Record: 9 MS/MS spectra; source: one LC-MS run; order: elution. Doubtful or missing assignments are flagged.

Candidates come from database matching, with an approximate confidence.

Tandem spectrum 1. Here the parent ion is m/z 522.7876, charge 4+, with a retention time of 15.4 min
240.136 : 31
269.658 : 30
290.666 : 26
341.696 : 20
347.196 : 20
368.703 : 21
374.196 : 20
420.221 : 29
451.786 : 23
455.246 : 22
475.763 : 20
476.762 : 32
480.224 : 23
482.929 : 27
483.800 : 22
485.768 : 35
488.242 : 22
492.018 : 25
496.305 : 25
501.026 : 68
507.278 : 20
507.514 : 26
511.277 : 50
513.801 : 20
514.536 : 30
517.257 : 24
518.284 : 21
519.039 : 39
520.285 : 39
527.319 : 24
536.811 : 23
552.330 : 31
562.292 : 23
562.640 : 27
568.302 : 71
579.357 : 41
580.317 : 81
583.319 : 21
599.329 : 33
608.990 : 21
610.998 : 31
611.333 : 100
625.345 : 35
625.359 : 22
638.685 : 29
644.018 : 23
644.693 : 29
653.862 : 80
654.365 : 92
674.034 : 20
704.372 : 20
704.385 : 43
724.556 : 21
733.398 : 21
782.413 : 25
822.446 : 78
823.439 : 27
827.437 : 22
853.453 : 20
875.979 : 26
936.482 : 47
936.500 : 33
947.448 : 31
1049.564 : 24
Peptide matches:
- ASVKGHTTGLSLNNERLYK | 0.99
Monoisotopic mass: 2087.1124 Da
Bond coverage: 13 of 18
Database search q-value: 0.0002
Labelled peaks:
- y(11)^2 isotope, 654.365
- b(6), 580.317
- y(11)^2, 653.862
- y(6), 822.446
- y(15)^3, 568.302
- b(11)-H2O^2, 511.277
- y(7), 936.482
- y(12)^2, 704.385
- y(4), 579.357
- b(11)^2, 520.285
- y(10)^2, 625.345
- b(10)^2, 476.762
- y(16)^3, 610.998
- b(3)-H2O, 240.136
- b(9)^2, 420.221
- y(14)^2, 823.439
- b(6)^2, 290.666
- b(8), 782.413
- y(8), 1049.564
- y(17)^3, 644.018
- parent-H2O^4, 518.284
- b(11)^3, 347.196

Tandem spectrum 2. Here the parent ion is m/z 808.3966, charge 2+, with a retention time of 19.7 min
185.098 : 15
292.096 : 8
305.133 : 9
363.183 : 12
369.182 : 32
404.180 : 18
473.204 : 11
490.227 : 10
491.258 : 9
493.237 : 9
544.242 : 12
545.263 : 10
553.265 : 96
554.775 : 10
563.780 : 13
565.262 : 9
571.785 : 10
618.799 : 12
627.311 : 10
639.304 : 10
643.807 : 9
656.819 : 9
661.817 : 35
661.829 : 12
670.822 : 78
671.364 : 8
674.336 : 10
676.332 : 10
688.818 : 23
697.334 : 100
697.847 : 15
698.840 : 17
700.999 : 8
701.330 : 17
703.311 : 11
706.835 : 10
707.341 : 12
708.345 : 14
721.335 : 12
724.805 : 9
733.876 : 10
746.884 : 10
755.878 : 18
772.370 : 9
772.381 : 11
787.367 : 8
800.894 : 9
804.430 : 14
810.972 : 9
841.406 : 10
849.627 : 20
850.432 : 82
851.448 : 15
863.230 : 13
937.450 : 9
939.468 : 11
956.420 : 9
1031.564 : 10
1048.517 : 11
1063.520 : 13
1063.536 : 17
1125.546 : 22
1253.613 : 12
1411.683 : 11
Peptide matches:
- PSPSPSPSLSSTQSAVS | 0.90
Monoisotopic mass: 1614.7737 Da
Bond coverage: 7 of 16
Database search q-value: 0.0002
Labelled peaks:
- b(6), 553.265
- b(9), 850.432
- b(4), 369.182
- b(12), 1125.546
- int SSTQ, 404.180
- y(11), 1063.520
- b(13), 1253.613
- y(4), 363.183
- b(15), 1411.683
- b(10), 937.450

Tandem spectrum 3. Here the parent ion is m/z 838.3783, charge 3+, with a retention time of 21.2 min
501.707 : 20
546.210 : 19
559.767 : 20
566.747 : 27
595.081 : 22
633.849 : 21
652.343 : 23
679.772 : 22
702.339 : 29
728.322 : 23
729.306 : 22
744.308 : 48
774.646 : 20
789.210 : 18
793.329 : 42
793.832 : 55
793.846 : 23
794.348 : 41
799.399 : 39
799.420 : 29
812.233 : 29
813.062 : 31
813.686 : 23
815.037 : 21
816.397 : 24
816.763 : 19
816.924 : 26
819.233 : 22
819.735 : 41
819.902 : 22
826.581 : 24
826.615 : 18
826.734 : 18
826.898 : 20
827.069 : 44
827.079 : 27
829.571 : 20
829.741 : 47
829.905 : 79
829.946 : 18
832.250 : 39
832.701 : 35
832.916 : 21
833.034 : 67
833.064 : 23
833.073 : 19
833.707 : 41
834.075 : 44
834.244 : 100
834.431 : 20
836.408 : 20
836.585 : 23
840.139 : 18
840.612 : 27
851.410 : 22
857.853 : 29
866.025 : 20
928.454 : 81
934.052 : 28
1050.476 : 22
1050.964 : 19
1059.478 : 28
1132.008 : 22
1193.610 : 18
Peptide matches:
- [Acetyl]-AHYHDNYGKNDEVEFVRTGYG | 0.90
Monoisotopic mass: 2512.1044 Da
Bond coverage: 5 of 20
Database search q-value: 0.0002
Labelled peaks:
- y(8), 928.454
- parent-NH3^3 isotope, 833.034
- parent-NH3^3, 832.701
- b(14)^2, 857.853
- y(6), 652.343
- y(18)^2, 1050.476
- y(19)^2, 1132.008

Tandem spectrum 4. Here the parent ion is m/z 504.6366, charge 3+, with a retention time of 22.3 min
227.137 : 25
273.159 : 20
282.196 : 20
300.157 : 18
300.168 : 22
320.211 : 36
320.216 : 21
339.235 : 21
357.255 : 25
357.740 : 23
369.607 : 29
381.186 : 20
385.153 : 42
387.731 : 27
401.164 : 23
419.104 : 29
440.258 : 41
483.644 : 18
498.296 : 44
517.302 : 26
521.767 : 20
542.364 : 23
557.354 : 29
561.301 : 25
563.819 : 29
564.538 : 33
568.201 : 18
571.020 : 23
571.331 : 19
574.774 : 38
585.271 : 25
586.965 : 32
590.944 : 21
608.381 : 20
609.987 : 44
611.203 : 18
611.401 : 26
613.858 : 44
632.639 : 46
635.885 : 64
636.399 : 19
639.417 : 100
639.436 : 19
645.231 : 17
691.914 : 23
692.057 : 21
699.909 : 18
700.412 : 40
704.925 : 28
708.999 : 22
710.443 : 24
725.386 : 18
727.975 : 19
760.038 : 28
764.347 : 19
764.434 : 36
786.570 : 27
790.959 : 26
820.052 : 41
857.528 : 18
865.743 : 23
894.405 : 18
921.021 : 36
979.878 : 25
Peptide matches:
- IQGLKDFAPGKPLK | 0.99
Monoisotopic mass: 1510.8871 Da
Bond coverage: 7 of 13
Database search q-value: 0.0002
Labelled peaks:
- y(6), 639.417
- y(12)^2, 635.885
- y(6)^2, 320.211
- y(3), 357.255
- y(7), 710.443
- y(5), 542.364
- y(8), 857.528
- y(13)^2, 699.909

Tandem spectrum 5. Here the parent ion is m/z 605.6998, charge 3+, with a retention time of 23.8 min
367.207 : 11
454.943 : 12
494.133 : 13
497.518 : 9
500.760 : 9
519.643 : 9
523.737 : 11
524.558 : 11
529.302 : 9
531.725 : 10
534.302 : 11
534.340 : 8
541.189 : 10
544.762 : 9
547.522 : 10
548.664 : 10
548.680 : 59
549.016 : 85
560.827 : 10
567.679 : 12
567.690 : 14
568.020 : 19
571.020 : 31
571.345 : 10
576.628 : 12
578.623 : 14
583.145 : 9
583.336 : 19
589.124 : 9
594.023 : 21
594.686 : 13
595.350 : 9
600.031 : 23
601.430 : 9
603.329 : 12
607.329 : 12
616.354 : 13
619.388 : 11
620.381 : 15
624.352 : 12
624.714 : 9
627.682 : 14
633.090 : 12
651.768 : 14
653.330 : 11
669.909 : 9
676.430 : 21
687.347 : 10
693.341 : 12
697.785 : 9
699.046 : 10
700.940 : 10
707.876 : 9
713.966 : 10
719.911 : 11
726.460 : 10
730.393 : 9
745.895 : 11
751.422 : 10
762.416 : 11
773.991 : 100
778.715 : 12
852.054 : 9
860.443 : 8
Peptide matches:
- NGPPVIHSGIKDLKVLK | 0.60
- SYLLGRKKRPIHLSF | 0.10
Labelled peaks for the first candidate:
- y(14)^2, 773.991
- y(15)^3 isotope, 549.016
- y(15)^3, 548.680
- parent-NH3^3, 600.031
- y(16)^3 isotope, 568.020
- y(16)^3, 567.690
- y(11)^2, 619.388
- b(14)-H2O^2, 719.911

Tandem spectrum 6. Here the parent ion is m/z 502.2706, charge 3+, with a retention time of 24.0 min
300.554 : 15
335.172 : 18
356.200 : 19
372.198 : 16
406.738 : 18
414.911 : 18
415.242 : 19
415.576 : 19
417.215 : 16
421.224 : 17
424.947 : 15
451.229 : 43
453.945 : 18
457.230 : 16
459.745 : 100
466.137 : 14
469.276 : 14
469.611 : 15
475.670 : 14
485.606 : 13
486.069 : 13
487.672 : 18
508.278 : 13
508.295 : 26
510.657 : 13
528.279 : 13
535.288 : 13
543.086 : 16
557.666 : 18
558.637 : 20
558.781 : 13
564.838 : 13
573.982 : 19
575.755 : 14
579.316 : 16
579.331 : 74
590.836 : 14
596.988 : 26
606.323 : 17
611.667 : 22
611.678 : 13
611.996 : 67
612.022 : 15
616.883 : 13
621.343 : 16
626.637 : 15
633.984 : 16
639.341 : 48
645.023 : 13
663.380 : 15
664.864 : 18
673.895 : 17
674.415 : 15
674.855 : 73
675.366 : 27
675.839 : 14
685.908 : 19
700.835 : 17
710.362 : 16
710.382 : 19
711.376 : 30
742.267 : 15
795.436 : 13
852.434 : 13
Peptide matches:
- GVPGKVDAAMAGRIY | 0.90
Monoisotopic mass: 1503.7868 Da
Bond coverage: 5 of 14
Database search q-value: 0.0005
Labelled peaks:
- y(5), 579.331
- y(13)^2, 674.855
- y(4), 508.295
- y(6), 710.362
- y(8), 852.434
- b(9), 795.436

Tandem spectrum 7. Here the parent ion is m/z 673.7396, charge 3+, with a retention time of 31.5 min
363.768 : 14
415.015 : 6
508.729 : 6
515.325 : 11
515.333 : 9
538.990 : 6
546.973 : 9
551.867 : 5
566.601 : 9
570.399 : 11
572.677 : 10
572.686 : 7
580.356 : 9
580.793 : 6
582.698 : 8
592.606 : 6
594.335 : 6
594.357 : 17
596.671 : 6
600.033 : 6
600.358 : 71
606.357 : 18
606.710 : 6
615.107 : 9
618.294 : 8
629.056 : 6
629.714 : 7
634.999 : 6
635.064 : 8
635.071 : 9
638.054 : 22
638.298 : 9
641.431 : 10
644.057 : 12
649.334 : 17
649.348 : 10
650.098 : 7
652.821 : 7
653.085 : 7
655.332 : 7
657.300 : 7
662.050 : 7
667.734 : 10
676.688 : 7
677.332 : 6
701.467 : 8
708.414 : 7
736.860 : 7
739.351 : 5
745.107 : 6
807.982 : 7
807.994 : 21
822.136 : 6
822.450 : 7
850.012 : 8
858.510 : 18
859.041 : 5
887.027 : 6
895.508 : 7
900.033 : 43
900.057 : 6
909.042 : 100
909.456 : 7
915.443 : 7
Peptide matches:
- TVKKIAIFGATGRTGLTTLA | 0.90
Monoisotopic mass: 2018.1888 Da
Bond coverage: 7 of 19
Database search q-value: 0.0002
Labelled peaks:
- b(18)^2, 909.042
- b(18)-H2O^2, 900.033
- b(16)^2, 807.994
- b(17)^2, 858.510
- b(12)^2, 594.357
- b(5), 570.399
- b(10)^2, 515.325
- b(6), 641.431
- parent-H2O^3, 667.734
- b(17)-NH3^2, 850.012

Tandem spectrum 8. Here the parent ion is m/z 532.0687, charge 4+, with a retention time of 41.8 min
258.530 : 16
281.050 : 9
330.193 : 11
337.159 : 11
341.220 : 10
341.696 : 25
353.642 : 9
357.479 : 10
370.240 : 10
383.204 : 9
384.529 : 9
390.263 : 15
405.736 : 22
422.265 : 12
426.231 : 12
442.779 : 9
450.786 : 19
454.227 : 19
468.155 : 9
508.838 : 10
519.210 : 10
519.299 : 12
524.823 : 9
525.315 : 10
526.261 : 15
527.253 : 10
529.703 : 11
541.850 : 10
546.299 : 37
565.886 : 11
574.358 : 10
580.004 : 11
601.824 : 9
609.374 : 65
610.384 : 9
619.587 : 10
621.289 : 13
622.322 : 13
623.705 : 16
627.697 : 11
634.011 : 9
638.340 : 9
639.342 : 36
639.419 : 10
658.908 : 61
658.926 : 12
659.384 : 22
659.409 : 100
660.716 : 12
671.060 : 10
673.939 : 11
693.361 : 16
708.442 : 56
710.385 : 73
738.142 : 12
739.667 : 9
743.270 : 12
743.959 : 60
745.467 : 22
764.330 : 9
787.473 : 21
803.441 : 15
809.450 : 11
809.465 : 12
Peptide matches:
- KQPDGIAVVGIFLKIGREKG | 0.99
Monoisotopic mass: 2124.2419 Da
Bond coverage: 10 of 19
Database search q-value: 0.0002
Labelled peaks:
- b(7), 710.385
- y(11)^2, 609.374
- y(12)^2, 658.908
- y(14)^2, 743.959
- y(13)^2, 708.442
- y(5), 546.299
- b(6), 639.342
- y(6), 659.384
- y(7), 787.473
- y(8)^2, 450.786
- int PDGIA, 454.227
- y(18)^3, 623.705
- b(7)-NH3, 693.361
- b(5), 526.261
- b(6)-NH3, 622.322
- y(6)^2, 330.193
- b(8), 809.450
- int GIAV, 341.220

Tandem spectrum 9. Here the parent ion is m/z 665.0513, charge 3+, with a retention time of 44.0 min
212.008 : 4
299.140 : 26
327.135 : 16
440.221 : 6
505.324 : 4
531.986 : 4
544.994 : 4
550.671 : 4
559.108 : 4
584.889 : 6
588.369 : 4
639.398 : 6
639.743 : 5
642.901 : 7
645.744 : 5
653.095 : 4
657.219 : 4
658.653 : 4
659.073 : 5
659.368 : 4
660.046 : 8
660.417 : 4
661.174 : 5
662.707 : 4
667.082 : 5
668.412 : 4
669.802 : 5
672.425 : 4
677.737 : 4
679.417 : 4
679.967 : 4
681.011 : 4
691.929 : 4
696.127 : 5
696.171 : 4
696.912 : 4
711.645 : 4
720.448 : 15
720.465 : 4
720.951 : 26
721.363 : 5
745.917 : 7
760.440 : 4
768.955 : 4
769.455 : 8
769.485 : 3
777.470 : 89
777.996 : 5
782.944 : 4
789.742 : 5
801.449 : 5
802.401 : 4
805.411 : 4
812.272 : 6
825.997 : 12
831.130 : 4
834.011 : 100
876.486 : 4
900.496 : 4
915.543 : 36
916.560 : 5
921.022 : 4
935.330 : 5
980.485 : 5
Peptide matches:
- YYLNGVDALRLKLWLR | 0.90
Monoisotopic mass: 1992.1309 Da
Bond coverage: 6 of 15
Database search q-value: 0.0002
Labelled peaks:
- y(14)^2, 834.011
- y(13)^2, 777.470
- y(15)^2, 915.543
- a(2), 299.140
- y(12)^2 isotope, 720.951
- b(2), 327.135
- y(12)^2, 720.448
- y(13)-NH3^2 isotope, 769.455
- b(3), 440.221
- y(9)^2, 584.889
- y(13)-NH3^2, 768.955
- b(13)^2, 760.440

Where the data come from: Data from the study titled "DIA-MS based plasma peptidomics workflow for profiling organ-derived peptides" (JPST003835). The sample was prepared from Mus musculus. The sample: material: liver; extract: endogenous peptide extract. Peptides analyzed as is, no protease digest. Mass spectrometer used: timsTOF HT.